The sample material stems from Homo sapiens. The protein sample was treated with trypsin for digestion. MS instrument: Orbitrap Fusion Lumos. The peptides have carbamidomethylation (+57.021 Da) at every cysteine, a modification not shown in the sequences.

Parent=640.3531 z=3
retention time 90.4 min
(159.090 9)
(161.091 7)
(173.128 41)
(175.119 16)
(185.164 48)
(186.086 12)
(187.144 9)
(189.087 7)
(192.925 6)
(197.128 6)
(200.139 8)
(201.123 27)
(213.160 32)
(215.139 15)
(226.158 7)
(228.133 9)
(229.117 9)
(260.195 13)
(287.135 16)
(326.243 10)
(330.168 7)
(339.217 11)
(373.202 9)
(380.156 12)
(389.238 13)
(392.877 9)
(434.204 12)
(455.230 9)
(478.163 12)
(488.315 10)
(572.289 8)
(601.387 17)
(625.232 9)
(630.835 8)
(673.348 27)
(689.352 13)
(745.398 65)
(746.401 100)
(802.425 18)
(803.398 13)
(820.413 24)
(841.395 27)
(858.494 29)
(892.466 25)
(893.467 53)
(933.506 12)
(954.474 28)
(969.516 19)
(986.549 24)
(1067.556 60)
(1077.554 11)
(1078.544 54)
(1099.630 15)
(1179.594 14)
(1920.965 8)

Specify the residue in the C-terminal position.
The residue is lysine (K).

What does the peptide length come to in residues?
16 residues.

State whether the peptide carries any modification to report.
No modifications to list.

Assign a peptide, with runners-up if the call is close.
SLKENTFLQEQLVELK [0.99]

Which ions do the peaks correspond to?
a2 at 173.128, y7 at 858.494, b2 at 201.123, b6 at 673.348, y8 at 986.549, b7 at 820.413, y8-NH3 at 969.516, b7-H2O at 802.425, y5 at 601.387, y9 at 1099.630, y3 at 389.238, y2 at 260.195, b7-NH3 at 803.398, b8 at 933.506, y4 at 488.315

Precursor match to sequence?
Calc. m/z 640.3543, error -1.9 ppm.